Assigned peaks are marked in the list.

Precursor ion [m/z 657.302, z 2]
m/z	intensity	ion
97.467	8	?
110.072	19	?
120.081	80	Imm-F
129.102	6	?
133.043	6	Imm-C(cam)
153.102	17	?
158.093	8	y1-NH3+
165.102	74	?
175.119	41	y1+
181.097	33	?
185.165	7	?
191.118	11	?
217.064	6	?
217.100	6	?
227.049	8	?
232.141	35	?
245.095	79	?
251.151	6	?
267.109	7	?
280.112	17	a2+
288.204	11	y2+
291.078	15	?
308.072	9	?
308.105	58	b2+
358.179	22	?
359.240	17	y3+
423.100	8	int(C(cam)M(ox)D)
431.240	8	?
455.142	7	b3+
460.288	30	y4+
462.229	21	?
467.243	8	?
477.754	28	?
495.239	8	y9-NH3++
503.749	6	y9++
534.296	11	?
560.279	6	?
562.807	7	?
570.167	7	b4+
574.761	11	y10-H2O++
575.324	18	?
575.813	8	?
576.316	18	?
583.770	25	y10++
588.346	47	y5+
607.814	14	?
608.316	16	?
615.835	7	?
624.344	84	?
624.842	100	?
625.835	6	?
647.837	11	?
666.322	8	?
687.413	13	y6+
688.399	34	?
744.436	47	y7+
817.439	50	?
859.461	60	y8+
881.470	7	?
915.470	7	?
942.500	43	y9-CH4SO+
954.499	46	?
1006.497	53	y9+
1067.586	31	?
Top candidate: FC(cam)M(ox)DGVQTALR (confidence 99%)
Modified residues: carbamidomethylation on C2 and oxidation on M3; Formula: C54H88N16O18S2; Monoisotopic mass: 1312.5904 Da; Explained intensity: 40%; Protein match: Conserved oligomeric Golgi complex subunit 4 (COG4, Q9H9E3); Protein positions: 137-147; Observed mass: 1312.589 Da

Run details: Species: Homo sapiens. Tandem mass spectra were obtained on Q Exactive.